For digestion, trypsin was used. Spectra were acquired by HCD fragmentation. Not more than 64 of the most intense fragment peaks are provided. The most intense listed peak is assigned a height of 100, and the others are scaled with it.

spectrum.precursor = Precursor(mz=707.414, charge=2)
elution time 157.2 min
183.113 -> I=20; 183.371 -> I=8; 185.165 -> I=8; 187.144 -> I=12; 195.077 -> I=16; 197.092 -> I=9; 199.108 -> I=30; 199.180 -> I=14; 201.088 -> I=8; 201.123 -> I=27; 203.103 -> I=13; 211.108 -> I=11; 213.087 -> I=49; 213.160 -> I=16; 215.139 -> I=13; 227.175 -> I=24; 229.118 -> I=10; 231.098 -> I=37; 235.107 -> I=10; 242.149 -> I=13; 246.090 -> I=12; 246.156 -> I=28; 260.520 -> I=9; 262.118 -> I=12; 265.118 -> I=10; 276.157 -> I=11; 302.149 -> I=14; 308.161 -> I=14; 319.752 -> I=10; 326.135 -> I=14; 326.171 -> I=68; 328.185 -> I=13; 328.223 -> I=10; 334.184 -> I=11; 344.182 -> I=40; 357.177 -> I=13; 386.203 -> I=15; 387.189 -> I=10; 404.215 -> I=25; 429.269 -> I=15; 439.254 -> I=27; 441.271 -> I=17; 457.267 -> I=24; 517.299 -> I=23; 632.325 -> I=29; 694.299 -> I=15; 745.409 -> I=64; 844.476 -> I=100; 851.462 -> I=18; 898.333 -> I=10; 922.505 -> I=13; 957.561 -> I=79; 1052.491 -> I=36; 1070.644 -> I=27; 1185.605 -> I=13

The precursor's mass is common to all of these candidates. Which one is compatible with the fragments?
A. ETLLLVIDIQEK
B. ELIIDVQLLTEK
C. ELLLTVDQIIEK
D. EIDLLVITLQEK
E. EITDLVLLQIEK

A fits best.

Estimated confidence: 99%
Marked peaks: y7 = 844.476, y8 = 957.561, b3-H2O = 326.171, y6 = 745.409, b2-H2O = 213.087, b3 = 344.182, b2 = 231.098, y5 = 632.325, y9 = 1070.644, b4-H2O = 439.254, int ID-CO = 201.123, y3 = 404.215, b4 = 457.267, int LL = 227.175, y4 = 517.299, int LVID = 441.271, int LV = 213.160, y3-H2O = 386.203, a4 = 429.269, int LL-CO = 199.180, int TL = 215.139, int VID = 328.185, int IQ = 242.149, a2 = 203.103, int DIQ = 357.177, int TL-CO = 187.144, y2 = 276.157, y3-NH3 = 387.189, int ID = 229.118, int TLL = 328.223, int LV-CO = 185.165